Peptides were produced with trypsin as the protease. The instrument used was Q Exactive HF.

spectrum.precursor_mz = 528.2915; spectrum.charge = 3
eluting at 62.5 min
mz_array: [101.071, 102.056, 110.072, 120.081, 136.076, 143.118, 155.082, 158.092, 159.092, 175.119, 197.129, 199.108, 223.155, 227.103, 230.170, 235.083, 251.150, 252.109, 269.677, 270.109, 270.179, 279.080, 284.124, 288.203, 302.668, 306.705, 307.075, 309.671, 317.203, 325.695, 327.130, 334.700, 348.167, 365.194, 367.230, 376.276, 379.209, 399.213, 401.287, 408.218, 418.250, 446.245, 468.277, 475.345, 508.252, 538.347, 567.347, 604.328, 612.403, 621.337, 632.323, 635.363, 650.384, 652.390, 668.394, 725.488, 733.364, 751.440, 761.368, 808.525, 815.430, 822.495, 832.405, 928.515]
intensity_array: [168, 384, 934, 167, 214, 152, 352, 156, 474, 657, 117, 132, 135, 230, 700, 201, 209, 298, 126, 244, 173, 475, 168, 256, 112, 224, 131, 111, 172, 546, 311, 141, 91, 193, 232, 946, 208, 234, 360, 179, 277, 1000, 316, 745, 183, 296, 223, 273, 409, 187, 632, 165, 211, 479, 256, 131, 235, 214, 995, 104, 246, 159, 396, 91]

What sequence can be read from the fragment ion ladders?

Neutral mass 1581.853 Da (precursor m/z 528.2915, 3+).

y ions: C-terminus first, starting mass water plus a proton (19.018):
y1 175.119: +156.101 = R
y2 288.203: +113.084 = L/I
y3 401.287: +113.084 = L/I
y4 538.347: +137.060 = H
y5 652.390: +114.043 = N
y7 822.495: +170.105 = maybe A + V, or G + L/I; order not shown
Final y -> MH+: 760.36 = a gap (residues unknown)

Here is the b series, read from the N-terminus and starting from a proton (1.007):
b1 317.203: +316.196 = S with the terminal +229.16
b2 446.245: +129.042 = E
b3 632.323: +186.078 = W
b4 761.368: +129.045 = E
b5 832.405: +71.037 = A

Given the precursor mass, the b ion at 832.405 and the y ion at 652.390 break bonds that are 99.07 apart: V

The peptide that matches is (+229.16)-SEWEAVNHLLR, with a calculated mass of 1581.847 Da. These steps cannot tell L from I.

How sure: 0.99
Labelled peaks:
y1	175.119
y2	288.203
y3	401.287
y4	538.347
y4(2+)	269.677
y5	652.390
y7	822.495
b1	317.203
b2	446.245
b3	632.323
b4	761.368
b5	832.405
y1-NH3	158.092
y5-NH3	635.363
a2	418.250
a3	604.328
int(NHL)	365.194
imm(E)	102.056
imm(H)	110.072
imm(W)	159.092
whole tag	230.170